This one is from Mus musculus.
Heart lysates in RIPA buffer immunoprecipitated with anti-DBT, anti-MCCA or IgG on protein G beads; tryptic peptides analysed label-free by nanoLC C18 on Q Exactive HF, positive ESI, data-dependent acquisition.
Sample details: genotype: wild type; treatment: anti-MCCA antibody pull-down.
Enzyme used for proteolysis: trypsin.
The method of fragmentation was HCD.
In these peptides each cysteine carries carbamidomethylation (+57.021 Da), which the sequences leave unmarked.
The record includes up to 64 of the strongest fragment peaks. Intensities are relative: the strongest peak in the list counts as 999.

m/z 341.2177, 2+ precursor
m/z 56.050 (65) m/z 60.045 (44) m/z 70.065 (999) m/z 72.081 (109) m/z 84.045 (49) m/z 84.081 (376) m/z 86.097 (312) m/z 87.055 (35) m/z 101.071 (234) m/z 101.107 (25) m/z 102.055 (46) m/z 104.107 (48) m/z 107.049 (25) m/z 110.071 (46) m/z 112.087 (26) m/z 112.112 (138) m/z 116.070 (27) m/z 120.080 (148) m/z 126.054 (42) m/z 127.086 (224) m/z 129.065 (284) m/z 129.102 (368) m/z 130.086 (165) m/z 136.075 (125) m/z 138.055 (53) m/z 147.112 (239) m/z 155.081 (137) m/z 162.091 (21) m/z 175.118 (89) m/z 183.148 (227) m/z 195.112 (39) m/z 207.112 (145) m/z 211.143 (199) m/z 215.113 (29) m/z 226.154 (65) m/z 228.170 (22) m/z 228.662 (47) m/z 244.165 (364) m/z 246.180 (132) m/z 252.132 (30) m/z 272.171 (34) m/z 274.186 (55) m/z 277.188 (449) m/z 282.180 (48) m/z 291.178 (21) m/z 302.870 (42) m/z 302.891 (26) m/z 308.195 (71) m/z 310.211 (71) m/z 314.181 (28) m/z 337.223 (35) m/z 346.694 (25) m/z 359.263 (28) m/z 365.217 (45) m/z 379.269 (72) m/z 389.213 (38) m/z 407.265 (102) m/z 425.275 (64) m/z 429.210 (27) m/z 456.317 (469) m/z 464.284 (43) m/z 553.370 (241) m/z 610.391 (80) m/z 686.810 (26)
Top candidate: AGPPLVK (high)
Mods: none
Elemental formula: C32H56N8O8
Share of listed intensity explained: 72%
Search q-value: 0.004
Species: Mus musculus
Precursor neutral mass: 680.421 Da
Peptide ends: one end was not made by the enzyme
Assigned peaks:
- 70.065: immonium P
- 72.081: immonium V
- 84.081: immonium K-NH3
- 86.097: immonium L/I
- 101.071: a2
- 101.107: immonium K
- 127.086: int. GP-CO
- 129.065: b2
- 129.102: y1-H2O
- 130.086: y1-NH3
- 147.112: y1
- 155.081: int. GP
- 183.148: int. PL-CO
- 195.112: int. PP
- 211.143: int. PL
- 228.170: y2-H2O
- 228.662: y4++
- 246.180: y2
- 252.132: int. GPP
- 277.188: y5++
- 308.195: int. PPL
- 310.211: int. PLV
- 359.263: y3
- 365.217: int. GPPL
- 407.265: int. PPLV
- 456.317: y4
- 553.370: y5
- 610.391: y6